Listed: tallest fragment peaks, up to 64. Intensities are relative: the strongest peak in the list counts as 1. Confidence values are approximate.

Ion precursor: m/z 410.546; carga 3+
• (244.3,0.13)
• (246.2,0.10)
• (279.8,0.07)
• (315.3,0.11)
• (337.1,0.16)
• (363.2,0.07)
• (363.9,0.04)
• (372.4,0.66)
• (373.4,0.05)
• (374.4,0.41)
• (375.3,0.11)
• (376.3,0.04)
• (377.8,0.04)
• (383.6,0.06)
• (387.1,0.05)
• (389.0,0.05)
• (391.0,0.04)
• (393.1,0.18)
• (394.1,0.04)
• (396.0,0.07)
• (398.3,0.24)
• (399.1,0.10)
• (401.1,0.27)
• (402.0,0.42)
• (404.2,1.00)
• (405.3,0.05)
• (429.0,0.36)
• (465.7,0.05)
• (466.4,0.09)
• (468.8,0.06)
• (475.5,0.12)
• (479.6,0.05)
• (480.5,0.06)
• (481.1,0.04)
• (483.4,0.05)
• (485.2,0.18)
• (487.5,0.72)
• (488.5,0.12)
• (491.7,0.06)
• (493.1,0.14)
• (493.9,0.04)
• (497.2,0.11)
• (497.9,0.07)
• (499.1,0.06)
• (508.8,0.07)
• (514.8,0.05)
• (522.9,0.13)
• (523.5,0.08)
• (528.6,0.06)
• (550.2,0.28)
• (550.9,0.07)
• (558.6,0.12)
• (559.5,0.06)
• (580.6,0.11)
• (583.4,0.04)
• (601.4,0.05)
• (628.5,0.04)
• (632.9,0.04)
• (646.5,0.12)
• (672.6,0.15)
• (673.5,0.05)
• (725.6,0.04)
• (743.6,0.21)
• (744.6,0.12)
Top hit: ERGEEAAIQAR
Confidence: 0.99
Calculated mass: 1228.6160 Da
Backbone bonds with an ion: 6 of 10
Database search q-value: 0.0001
Order taken from the database: E1-E5
Annotated peaks: y2 at 246.2; y6++ or a3 at 315.3; b6++ at 337.1; b7++ at 372.4; y3 at 374.4; y3 isotope at 375.3; b8++ at 429.0; y4 at 487.5; y4 isotope at 488.5; b9++ at 493.1; b10++ at 528.6; y5 at 558.6; b5-H2O at 583.4; b5 at 601.4; b6 at 672.6; b6 isotope at 673.5; b7 at 743.6; b7 isotope at 744.6

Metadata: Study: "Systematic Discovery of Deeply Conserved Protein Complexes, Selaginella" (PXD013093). The sample was obtained from Selaginella moellendorffii. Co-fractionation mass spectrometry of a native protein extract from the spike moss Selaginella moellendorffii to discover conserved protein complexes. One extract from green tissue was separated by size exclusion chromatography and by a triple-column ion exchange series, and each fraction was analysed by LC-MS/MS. Sample details: run type: fraction series; material: green tissue; extract: native protein extract, size exclusion chromatography; fraction: SEC fraction 20. Cleaved with trypsin. Instrument = Orbitrap Fusion Lumos. The fragment scans are low resolution (about ±0.5 m/z).